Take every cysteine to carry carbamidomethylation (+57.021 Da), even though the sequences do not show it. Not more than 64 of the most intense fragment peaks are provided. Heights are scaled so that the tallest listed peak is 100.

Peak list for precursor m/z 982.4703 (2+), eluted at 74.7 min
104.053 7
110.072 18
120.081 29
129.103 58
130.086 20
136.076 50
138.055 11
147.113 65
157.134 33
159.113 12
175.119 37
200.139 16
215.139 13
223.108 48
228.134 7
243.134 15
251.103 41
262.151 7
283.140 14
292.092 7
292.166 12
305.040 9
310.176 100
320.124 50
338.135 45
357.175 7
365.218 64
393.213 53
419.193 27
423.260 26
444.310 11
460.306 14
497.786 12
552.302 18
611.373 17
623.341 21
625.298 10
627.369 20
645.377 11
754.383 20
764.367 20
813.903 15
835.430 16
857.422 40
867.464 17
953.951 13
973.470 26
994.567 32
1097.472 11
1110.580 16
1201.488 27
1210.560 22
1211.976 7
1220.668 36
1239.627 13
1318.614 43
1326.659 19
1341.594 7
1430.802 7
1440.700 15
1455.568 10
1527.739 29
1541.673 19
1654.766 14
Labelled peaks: 104.053 Imm-M, 129.103 y1-H2O, 130.086 y1-NH3, 136.076 Imm-Y, 147.113 y1, 215.139 int EI-CO, 223.108 a2, 243.134 int EI, 251.103 b2, 292.166 y2-H2O, 310.176 y2, 320.124 b3-H2O, 338.135 b3, 419.193 b4-H2O, 423.260 y3, 552.302 y4, 623.341 y5, 754.383 y6, 764.367 y13++, 813.903 y14++, 857.422 y15++, 867.464 y7, 973.470 p-H2O++, 1097.472 b10, 1110.580 y9, 1210.560 b11, 1239.627 y10, 1326.659 y11, 1341.594 b12, 1440.700 y12, 1527.739 y13, 1541.673 b14, 1654.766 b15
Proposed peptides:
1) SYSVSNSEKDIMAEIYK (prob. 0.99)
Calculated mass: 1962.9245 Da; Explained intensity: 60%; Bond coverage: 14 of 16; Species: Homo sapiens; Precursor neutral mass: 1962.926 Da

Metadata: Source species: Homo sapiens. Sample conditions: material: bladder tissue; method: LC-MS/MS, Q Exactive HF. Frag. method: HCD.